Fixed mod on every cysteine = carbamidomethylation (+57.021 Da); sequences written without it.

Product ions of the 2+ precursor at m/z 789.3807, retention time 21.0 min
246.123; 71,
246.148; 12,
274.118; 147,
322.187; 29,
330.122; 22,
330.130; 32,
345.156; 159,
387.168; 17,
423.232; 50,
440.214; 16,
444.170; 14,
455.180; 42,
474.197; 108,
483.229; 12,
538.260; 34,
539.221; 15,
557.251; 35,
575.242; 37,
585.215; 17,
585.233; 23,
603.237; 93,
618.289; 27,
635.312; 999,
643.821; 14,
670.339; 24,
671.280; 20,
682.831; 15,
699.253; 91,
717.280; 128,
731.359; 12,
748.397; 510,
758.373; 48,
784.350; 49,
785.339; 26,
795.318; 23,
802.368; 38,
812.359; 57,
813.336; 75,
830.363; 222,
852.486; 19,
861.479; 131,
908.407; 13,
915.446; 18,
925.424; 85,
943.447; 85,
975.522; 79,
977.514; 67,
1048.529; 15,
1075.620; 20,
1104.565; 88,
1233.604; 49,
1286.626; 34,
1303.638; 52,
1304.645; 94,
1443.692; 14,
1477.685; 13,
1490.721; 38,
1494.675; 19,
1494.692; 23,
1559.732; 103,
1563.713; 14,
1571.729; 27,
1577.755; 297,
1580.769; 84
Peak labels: 322.19 -> y2, 423.23 -> y3, 538.26 -> y4, 635.31 -> y5, 748.40 -> y6, 861.48 -> y7, 975.52 -> y8, 1104.57 -> y9, 1233.60 -> y10, 1304.65 -> y11, 1490.72 -> y12, 274.12 -> b2, 345.16 -> b3, 474.20 -> b4, 603.24 -> b5, 717.28 -> b6, 830.36 -> b7, 943.45 -> b8, 618.29 -> y5-NH3, 1286.63 -> y11-H2O, 643.82 -> y11-H2O²⁺, 585.23 -> b5-H2O, 812.36 -> b7-H2O, 813.34 -> b7-NH3, 246.12 -> a2, 575.24 -> a5, 802.37 -> a7, 1577.76 -> prec, 330.13 -> internal AEE, 387.17 -> internal WAE, 444.17 -> internal AEEN
Peptide: SWAEENILPDTFR [0.99]
Chemical formula: C71H104N18O23
Protein match: AsmA-like C-terminal domain-containing protein (Amuc_1323, B2UKM4)
Observed mass: 1576.747 Da

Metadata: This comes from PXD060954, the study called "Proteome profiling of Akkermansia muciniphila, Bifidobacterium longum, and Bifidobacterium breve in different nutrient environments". Species of origin: Akkermansia muciniphila ATCC BAA-835. Cleaved with trypsin. Analysis was carried out on timsTOF Pro.